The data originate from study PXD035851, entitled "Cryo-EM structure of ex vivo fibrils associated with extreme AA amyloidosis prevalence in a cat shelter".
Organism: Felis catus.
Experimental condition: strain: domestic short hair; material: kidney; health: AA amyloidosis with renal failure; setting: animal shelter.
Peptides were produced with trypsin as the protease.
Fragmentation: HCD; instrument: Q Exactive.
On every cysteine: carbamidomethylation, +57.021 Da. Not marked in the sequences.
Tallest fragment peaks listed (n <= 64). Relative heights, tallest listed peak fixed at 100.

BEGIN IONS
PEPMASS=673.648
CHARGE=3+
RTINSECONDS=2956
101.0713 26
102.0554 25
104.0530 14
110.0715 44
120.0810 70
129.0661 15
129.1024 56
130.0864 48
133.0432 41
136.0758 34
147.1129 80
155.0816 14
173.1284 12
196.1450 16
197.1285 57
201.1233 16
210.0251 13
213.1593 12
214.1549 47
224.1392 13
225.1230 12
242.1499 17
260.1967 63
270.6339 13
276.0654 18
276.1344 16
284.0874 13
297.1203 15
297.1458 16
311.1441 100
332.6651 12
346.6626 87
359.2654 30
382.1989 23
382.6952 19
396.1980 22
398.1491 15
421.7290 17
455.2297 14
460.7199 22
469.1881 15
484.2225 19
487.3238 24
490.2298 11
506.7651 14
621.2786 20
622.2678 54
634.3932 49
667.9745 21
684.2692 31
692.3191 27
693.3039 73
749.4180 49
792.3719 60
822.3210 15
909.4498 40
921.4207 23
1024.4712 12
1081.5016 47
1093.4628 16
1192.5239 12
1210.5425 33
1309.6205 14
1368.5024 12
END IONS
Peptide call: QLMEHAVEGDCDFQVLK
Estimated confidence: almost certain, 99%
Modified residues: only the fixed ones | Formula: C86H135N23O29S2 | Monoisotopic mass: 2017.9237 Da | Share of listed intensity explained: 82% | Bond coverage: 12 of 16 | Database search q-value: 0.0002 | Protein match: Alpha-2-HS-glycoprotein (AHSG, A0ABI7YYG7) | Location: 104-120 | Species: Felis catus
Assigned peaks: 101.0713 a1 | 102.0554 imm. E | 104.0530 imm. M | 110.0715 imm. H | 120.0810 imm. F | 129.1024 y1-H2O | 130.0864 y1-NH3 | 133.0432 imm. C(cam) | 147.1129 y1 | 213.1593 internal VL | 214.1549 a2 | 224.1392 b2-H2O | 225.1230 b2-NH3 | 242.1499 b2 | 260.1967 y2 | 276.0654 internal DC | 276.1344 internal FQ | 311.1441 b5-H2O^2 | 346.6626 b6-H2O^2 | 359.2654 y3 | 396.1980 b7-H2O^2 | 398.1491 internal MEH | 455.2297 y7^2 | 460.7199 b8-H2O^2 | 469.1881 internal MEHA | 484.2225 b4-H2O | 487.3238 y4 | 490.2298 internal DFQV | 621.2786 b5-H2O | 622.2678 b5-NH3 | 634.3932 y5 | 667.9745 prec-NH3^3 | 684.2692 b12-H2O^2 | 692.3191 b6-H2O | 693.3039 b6-NH3 | 749.4180 y6 | 792.3719 b7-NH3 | 822.3210 b14-NH3^2 | 909.4498 y7 | 921.4207 b8-NH3 | 1024.4712 y8 | 1081.5016 y9 | 1093.4628 b10-NH3 | 1192.5239 y10-H2O | 1210.5425 y10 | 1309.6205 y11